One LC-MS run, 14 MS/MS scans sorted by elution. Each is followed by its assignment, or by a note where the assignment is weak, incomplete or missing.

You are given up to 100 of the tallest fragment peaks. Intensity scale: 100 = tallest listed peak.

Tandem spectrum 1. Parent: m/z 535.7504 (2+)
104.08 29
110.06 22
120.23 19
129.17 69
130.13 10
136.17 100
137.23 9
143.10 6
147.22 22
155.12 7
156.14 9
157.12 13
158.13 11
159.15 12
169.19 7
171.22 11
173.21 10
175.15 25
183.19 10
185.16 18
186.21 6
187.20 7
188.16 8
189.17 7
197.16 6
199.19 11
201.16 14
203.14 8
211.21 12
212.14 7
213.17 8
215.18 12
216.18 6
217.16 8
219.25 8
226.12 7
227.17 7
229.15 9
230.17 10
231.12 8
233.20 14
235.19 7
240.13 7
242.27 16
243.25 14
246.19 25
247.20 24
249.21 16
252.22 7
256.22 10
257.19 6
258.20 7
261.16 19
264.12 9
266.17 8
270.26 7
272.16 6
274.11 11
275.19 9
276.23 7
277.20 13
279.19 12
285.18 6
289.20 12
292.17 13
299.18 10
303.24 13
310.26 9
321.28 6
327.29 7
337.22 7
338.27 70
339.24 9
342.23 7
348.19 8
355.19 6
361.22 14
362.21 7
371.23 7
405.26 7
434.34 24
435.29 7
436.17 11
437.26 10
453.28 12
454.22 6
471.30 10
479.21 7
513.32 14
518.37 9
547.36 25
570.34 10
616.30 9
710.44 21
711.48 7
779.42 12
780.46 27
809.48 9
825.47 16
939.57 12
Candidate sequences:
- MNDYLTTGR (prob. 0.85)
PTMs: none
Formula: C44H71N13O16S
Bond coverage: 6 of 8
What each peak is: 136.17 [immonium Y] | 157.12 [y1-H2O] | 175.15 [y1] | 215.18 [y2-NH3] | 229.15 [b2-NH3] | 246.19 [b2] | 361.22 [b3] | 434.34 [y4] | 435.29 [y4 13C] | 547.36 [y5] | 710.44 [y6] | 711.48 [y6 13C] | 825.47 [y7] | 939.57 [y8]

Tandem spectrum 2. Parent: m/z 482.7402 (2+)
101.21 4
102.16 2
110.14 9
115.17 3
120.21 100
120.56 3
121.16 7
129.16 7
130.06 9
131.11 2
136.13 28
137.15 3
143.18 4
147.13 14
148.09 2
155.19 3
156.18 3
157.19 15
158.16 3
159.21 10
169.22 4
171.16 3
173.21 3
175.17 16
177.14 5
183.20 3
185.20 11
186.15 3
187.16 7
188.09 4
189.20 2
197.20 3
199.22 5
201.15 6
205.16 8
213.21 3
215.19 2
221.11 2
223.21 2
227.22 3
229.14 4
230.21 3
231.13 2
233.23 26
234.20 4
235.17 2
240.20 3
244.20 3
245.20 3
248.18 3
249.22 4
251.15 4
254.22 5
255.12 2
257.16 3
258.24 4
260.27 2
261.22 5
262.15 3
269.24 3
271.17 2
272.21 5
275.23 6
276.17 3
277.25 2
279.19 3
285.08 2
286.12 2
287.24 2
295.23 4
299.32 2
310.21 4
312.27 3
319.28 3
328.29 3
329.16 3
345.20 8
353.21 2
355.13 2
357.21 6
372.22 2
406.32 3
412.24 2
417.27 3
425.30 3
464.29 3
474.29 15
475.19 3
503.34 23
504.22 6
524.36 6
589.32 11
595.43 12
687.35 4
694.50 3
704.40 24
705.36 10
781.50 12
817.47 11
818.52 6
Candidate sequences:
- FLDDEGIR (prob. 0.90)
PTMs: none
Formula: C42H65N11O15
Bond coverage: 6 of 7
What each peak is: 157.19 [y1-H2O] | 175.17 [y1] | 233.23 [a2] | 261.22 [b2] | 271.17 [y2-NH3] | 345.20 [y3] | 474.29 [y4] | 475.19 [y4 13C] | 589.32 [y5] | 687.35 [y6-NH3] | 704.40 [y6] | 705.36 [y6 13C] | 817.47 [y7] | 818.52 [y7 13C]

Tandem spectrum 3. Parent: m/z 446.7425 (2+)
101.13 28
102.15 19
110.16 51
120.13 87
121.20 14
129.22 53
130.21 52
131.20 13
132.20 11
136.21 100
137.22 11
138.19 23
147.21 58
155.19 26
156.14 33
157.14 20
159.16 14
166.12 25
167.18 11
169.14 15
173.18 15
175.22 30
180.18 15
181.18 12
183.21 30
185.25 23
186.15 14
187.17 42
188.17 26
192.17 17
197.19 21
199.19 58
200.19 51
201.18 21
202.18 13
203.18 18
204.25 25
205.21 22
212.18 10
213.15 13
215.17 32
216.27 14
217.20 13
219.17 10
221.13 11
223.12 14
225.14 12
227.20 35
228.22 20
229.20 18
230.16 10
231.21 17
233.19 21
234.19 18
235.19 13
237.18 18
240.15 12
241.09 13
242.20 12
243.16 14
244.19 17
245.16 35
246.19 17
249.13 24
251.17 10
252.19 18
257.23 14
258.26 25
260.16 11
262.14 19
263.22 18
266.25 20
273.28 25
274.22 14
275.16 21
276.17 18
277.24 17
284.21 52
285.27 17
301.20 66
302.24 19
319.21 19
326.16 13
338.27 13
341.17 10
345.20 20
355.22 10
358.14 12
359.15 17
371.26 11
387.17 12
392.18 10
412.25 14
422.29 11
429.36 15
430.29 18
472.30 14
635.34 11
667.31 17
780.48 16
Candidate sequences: no reliable match

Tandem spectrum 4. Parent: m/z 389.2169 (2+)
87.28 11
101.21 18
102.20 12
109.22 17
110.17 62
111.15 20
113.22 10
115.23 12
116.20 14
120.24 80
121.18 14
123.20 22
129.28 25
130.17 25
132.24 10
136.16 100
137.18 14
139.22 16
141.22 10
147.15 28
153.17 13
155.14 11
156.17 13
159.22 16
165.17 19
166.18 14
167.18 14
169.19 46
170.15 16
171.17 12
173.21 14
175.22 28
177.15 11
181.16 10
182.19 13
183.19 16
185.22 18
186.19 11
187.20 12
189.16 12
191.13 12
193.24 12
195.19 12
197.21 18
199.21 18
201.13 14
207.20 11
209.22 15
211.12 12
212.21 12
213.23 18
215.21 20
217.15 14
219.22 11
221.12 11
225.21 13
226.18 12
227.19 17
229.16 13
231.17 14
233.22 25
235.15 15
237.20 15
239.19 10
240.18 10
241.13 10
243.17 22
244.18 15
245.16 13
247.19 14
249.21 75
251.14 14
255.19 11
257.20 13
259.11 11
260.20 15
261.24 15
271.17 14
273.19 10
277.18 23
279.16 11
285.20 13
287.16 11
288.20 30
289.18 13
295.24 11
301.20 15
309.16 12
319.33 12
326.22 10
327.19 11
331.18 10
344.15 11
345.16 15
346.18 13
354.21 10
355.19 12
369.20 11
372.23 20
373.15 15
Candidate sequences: no reliable match

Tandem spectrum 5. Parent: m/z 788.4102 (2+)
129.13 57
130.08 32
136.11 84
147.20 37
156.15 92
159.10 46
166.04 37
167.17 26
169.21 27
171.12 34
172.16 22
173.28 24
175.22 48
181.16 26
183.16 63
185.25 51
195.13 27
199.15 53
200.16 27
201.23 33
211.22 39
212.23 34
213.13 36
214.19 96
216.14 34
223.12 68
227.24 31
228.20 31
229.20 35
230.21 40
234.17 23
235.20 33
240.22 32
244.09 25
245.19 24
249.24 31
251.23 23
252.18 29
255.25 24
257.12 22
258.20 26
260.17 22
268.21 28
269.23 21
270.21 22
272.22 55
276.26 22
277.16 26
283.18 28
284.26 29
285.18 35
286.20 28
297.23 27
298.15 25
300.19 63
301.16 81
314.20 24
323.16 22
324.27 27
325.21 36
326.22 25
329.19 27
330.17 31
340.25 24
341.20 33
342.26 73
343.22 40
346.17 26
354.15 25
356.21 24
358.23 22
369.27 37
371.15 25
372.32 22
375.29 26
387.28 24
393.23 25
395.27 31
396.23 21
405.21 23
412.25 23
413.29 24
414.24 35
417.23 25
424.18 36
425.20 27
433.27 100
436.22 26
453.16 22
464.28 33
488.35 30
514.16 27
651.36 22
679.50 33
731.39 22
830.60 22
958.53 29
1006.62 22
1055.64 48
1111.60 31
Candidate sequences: no confident match

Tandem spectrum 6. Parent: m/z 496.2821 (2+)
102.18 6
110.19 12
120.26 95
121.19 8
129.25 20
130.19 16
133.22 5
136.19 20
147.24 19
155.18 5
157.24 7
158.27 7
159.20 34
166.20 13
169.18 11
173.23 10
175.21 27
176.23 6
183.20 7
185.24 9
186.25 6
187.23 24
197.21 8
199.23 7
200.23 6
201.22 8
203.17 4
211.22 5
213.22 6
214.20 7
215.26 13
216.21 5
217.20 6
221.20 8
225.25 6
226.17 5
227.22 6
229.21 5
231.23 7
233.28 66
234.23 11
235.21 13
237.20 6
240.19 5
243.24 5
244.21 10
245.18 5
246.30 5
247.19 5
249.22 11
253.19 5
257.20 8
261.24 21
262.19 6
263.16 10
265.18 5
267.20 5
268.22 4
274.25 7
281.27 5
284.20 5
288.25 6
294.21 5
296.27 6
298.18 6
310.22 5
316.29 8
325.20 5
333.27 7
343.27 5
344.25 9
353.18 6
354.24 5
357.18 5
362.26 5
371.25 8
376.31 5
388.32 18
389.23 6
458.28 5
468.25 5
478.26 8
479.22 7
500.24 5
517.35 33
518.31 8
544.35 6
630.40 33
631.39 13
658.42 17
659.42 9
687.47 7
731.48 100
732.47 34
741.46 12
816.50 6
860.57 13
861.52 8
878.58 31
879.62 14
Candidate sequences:
- IFTIENVR (prob. 0.98)
PTMs: none
Formula: C45H74N12O13
Bond coverage: 7 of 7
What each peak is: 120.26 [immonium F] | 175.21 [y1] | 233.28 [a2] | 243.24 [b2-H2O] | 257.20 [y2-NH3] | 261.24 [b2] | 274.25 [y2] | 344.25 [b3-H2O] | 362.26 [b3] | 371.25 [y3-NH3] | 388.32 [y3] | 389.23 [y3 13C] | 517.35 [y4] | 518.31 [y4 13C] | 630.40 [y5] | 631.39 [y5 13C] | 731.48 [y6] | 732.47 [y6 13C] | 860.57 [y7-H2O] | 878.58 [y7] | 879.62 [y7 13C]

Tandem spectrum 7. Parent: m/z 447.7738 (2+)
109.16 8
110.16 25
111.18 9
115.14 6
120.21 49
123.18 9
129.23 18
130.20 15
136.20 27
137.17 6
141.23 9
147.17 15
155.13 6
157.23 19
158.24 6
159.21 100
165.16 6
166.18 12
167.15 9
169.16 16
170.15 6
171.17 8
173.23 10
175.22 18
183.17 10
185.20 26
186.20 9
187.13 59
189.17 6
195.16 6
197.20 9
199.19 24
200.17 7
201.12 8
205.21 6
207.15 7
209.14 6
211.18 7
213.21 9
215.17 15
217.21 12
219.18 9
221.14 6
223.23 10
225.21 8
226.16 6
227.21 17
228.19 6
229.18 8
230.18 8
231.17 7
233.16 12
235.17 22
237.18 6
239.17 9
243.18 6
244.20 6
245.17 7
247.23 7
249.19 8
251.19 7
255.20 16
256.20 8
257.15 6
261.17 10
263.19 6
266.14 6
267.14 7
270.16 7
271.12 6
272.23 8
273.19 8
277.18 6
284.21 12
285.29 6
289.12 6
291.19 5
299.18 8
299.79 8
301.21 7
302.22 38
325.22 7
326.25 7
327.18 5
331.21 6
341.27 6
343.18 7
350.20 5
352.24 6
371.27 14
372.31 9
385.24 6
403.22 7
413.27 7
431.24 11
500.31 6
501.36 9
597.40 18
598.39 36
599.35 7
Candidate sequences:
- LAIPEVPR (prob. 0.90)
PTMs: none
Formula: C41H71N11O11
Bond coverage: 6 of 7
What each peak is: 157.23 [a2 or y1-H2O] | 175.22 [y1] | 185.20 [b2] | 272.23 [y2] | 371.27 [y3] | 500.31 [y4] | 597.40 [y5]

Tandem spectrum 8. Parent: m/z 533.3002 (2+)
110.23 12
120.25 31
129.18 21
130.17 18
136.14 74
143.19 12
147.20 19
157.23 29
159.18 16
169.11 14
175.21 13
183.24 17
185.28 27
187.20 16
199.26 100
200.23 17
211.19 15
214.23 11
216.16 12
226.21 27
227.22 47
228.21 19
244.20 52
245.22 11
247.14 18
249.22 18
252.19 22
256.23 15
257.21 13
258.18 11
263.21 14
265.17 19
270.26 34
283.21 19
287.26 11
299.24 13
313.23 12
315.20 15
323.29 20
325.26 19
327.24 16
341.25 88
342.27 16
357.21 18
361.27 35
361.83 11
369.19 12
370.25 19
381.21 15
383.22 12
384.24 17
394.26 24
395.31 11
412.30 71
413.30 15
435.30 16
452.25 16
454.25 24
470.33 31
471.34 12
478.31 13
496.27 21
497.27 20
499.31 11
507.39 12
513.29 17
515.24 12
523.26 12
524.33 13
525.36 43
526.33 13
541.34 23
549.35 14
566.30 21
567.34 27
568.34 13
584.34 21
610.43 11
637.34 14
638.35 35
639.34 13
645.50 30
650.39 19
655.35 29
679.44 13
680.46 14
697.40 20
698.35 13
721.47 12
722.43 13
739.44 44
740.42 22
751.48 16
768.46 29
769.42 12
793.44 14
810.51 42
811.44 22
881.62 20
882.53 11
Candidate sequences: none found

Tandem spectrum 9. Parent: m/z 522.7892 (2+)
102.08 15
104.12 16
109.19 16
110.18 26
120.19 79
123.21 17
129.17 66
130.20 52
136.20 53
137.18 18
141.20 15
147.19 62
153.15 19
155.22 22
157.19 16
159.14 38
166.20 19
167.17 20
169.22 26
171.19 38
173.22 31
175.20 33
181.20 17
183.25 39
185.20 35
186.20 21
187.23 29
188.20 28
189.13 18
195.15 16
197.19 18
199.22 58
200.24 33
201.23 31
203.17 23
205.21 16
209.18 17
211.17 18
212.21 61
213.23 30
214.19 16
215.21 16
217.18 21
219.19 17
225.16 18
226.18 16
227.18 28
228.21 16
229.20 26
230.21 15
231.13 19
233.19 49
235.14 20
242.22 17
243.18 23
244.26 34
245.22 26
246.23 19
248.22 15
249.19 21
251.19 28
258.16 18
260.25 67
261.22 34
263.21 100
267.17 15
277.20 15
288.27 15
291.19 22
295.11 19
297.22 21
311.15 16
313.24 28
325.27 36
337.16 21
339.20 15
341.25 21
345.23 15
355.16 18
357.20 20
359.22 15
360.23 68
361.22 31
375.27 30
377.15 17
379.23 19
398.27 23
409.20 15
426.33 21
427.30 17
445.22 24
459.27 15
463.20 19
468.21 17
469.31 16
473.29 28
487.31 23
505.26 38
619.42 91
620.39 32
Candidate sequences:
- TPNIPFDLK (prob. 0.95)
PTMs: none
Formula: C49H77N11O14
Bond coverage: 6 of 8
What each peak is: 120.19 [immonium F] | 129.17 [y1-H2O] | 147.19 [y1] | 171.19 [a2] | 181.20 [b2-H2O] | 199.22 [b2] | 260.25 [y2] | 295.11 [b3-H2O] | 313.24 [b3] | 375.27 [y3] | 426.33 [b4] | 619.42 [y5] | 620.39 [y5 13C]

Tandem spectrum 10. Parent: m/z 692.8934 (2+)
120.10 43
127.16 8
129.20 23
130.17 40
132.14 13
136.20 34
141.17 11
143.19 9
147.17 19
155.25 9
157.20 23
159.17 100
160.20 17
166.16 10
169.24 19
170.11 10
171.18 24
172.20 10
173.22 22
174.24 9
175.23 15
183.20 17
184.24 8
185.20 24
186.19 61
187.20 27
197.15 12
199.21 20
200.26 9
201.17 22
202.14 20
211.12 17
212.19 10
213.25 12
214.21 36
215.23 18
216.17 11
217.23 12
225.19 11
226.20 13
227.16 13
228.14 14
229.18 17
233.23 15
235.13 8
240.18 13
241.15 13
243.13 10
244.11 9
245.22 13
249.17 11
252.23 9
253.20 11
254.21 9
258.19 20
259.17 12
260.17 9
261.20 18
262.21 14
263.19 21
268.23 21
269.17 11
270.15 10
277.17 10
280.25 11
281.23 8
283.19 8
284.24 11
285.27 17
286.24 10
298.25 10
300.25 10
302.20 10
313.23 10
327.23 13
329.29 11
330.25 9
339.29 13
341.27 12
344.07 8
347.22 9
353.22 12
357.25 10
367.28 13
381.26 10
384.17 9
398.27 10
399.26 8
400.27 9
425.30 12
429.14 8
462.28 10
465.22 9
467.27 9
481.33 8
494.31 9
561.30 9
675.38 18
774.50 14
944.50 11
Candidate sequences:
- NVLNGIVNVDSIK (prob. 0.90)
PTMs: none
Formula: C60H105N17O20
Bond coverage: 9 of 12
What each peak is: 130.17 [y1-NH3] | 147.17 [y1] | 186.19 [a2] | 197.15 [b2-NH3] | 214.21 [b2] | 327.23 [b3] | 347.22 [y3] | 462.28 [y4] | 481.33 [b5-NH3] | 561.30 [y5] | 675.38 [y6] | 774.50 [y7] | 944.50 [y9]

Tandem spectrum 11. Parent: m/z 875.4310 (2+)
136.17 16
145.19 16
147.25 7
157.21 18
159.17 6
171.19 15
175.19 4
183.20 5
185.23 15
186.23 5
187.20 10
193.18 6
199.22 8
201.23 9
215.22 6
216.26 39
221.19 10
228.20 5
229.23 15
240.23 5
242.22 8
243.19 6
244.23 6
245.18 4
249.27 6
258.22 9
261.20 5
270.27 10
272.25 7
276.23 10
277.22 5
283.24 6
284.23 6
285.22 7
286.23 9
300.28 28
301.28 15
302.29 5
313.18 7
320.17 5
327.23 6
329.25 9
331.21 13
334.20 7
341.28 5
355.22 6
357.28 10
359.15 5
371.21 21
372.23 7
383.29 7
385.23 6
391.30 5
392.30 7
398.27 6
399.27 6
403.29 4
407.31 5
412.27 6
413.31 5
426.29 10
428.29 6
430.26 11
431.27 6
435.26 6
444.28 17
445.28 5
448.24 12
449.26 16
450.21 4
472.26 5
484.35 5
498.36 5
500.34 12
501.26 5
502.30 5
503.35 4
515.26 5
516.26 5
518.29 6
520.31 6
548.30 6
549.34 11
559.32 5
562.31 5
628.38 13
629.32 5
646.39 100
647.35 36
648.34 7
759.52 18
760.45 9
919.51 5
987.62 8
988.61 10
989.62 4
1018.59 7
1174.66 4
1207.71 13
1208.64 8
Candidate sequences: no peptide assigned

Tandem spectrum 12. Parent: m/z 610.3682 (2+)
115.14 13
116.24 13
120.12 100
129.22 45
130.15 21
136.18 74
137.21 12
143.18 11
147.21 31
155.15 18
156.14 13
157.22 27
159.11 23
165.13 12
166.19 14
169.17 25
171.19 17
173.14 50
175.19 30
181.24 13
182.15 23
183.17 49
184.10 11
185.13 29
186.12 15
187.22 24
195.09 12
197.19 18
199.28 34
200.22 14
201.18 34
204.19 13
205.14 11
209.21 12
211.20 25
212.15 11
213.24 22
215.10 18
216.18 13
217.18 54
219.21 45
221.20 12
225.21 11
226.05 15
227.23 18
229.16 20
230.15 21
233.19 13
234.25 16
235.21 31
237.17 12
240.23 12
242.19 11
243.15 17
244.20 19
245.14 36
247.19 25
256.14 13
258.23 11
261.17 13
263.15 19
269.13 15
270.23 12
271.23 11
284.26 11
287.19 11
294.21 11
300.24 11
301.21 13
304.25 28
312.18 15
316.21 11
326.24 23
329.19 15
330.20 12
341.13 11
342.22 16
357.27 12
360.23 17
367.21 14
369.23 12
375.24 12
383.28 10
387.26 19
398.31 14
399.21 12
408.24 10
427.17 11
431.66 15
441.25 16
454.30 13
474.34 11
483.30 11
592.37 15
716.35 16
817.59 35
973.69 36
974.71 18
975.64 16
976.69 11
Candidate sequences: no confident match

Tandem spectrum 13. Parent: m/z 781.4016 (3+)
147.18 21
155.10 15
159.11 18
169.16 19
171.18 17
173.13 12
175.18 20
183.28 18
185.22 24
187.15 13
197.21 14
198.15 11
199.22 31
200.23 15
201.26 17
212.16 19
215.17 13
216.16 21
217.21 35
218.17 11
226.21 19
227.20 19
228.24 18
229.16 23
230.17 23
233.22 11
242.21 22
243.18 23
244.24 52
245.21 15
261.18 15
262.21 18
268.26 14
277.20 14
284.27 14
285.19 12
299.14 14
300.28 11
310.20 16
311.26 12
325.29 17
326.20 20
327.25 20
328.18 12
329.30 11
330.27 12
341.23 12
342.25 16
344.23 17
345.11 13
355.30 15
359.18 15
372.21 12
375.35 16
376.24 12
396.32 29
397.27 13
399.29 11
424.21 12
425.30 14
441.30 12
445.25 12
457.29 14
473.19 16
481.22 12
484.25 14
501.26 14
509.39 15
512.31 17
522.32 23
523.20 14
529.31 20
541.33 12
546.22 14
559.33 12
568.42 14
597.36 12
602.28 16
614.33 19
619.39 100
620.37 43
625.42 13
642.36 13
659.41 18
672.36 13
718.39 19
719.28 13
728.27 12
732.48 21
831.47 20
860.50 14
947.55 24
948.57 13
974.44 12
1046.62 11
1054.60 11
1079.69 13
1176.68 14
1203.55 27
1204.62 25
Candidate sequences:
- ILQNGVSENVEINTIIDDMPK (prob. 0.90)
PTMs: none
Formula: C100H168N26O36S
Bond coverage: 10 of 20
What each peak is: 147.18 [y1] | 199.22 [a2] | 227.20 [b2] | 244.24 [y2] | 355.30 [b3] | 375.35 [y3] | 625.42 [b6] | 718.39 [y6] | 831.47 [y7] | 1046.62 [y9] | 1054.60 [b10]

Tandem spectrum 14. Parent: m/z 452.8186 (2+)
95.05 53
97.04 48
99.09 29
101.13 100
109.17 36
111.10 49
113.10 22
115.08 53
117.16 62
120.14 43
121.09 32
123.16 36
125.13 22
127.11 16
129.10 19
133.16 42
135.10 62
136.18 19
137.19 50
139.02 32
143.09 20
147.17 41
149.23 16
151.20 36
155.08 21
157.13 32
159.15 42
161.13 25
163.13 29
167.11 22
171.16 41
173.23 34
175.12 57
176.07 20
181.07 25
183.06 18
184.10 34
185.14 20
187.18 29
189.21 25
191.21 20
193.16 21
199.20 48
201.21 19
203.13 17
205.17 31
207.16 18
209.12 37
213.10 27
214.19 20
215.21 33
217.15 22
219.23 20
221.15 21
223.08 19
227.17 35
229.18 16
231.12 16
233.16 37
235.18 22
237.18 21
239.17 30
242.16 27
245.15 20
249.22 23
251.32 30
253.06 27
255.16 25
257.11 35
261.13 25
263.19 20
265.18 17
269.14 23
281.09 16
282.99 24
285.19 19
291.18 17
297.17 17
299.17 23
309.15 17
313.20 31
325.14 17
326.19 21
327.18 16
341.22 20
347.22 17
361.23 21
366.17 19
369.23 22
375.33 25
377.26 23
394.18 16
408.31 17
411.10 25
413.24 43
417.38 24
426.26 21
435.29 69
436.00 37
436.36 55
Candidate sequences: unknown

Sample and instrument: Source organism: Apis mellifera. Experimental condition: material: hemocytes; extract: cell-surface tryptic shaving peptides. Protein digestion was performed with trypsin. The mass spectrometer used was Orbitrap Exploris 240, with HCD as the fragmentation method. Fragments were measured at unit resolution, so match them within 0.5 m/z.